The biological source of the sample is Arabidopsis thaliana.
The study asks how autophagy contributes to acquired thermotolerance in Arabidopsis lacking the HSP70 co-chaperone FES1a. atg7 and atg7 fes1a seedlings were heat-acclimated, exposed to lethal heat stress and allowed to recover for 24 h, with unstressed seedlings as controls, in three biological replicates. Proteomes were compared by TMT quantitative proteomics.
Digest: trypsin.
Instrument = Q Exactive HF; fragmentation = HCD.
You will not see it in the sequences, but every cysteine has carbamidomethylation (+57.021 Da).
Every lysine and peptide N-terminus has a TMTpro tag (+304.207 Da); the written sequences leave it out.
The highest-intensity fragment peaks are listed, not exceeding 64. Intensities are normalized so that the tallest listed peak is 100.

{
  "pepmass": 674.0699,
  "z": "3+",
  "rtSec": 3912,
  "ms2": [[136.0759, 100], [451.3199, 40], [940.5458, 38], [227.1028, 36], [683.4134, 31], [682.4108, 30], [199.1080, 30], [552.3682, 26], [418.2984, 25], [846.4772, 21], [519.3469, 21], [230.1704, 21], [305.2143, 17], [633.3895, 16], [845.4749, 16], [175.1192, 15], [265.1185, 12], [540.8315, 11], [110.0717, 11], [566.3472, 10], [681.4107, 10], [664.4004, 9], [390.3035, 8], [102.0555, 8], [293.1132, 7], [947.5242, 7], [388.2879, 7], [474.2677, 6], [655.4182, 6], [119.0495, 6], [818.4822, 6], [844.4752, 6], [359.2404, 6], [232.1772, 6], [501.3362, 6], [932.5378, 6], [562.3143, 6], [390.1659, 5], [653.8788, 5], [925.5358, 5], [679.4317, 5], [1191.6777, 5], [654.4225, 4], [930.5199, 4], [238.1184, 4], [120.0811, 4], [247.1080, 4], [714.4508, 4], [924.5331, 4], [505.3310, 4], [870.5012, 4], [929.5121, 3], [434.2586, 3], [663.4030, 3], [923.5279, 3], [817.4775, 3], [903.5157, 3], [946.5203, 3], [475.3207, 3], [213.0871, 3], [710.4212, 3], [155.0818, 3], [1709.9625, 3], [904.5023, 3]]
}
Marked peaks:
- y8, 940.55
- whole tag, 305.21
- y1, 175.12
- b4++, 540.83
- E immonium, 102.06
- y3, 359.24
- b6++, 653.88
- y6, 714.45
- b7++, 710.42
Best match: KVEDPELLEAIR
Confidence: strong, 90%
Modified residues: only the fixed ones; Explained intensity: 15%; Backbone bonds with an ion: 5 of 11; Stretches of unproven order: K1-D4, P5-E6, L8-E9, A10-I11
Likely co-fragmented peptide: LTYYTPEYETK (3+), giving y1 451.32, b2 519.35, y2 552.37, y3 681.41, b3 682.41, y4 844.48, b4 845.47, b5 946.52